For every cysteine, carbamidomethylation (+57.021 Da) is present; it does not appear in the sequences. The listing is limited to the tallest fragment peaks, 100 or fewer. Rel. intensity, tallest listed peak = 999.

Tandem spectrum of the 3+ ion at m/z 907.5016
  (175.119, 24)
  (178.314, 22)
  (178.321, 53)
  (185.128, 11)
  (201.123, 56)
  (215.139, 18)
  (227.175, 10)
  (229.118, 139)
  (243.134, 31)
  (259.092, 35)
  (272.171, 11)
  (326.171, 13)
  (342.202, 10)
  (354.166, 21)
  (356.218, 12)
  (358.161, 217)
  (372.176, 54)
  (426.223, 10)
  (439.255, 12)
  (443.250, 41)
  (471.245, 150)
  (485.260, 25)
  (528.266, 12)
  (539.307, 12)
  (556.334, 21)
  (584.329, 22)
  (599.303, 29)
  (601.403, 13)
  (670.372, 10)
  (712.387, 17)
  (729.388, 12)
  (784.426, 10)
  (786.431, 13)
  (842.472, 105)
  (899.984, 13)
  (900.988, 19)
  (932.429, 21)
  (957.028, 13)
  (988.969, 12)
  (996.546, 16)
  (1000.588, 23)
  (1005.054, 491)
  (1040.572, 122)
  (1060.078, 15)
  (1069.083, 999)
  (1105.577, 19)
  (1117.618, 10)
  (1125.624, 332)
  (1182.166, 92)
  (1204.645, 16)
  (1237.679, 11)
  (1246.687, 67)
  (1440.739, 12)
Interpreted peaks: 175.119 = y1 +R; 601.403 = y5; 1000.588 = y8 +RNE; 729.388 = y13++; 842.472 = y15++ +II; 899.984 = y16++ +D; 1005.054 = y18++ +PI; 1040.572 = y19++ +A; 1069.083 = y20++ +G; 1125.624 = y21++ +I; 1182.166 = y22++ +L; 1246.687 = y23++ +E; 229.118 = b2 +VE; 358.161 = b3 +E; 471.245 = b4 +L; 584.329 = b5 +I; 712.387 = b7 +GA; 1440.739 = y13-NH3; 996.546 = y18-NH3++; 1060.078 = y20-H2O++; 1237.679 = y23-H2O++; 201.123 = a2; 443.250 = a4; 556.334 = a5; 215.139 = int TI; 227.175 = int LI; 243.134 = int EL; 259.092 = int EE; 326.171 = int PID; 342.202 = int IDI; 354.166 = int EEL-H2O; 356.218 = int ELI; 372.176 = int EEL; 439.255 = int PIDI; 485.260 = int EELI
Candidates, best first: {"VEELIGAPIDIISTGPDRNETIVLR": "99%"}
Monoisotopic mass: 2719.4756 Da
Mass error: +2.7 ppm
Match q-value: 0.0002
Measured neutral mass: 2719.483 Da
Residues whose order the peaks leave open: V1-E2, P8-I9, S13-D17, R18-E20, T21-L24

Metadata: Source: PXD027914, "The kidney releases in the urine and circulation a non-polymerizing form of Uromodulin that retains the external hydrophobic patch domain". Sample details: organism: Homo sapiens; method: Orbitrap Fusion Lumos, trypsin digest, EThcD. The digesting enzyme was trypsin. MS2 fragmentation method: HCD.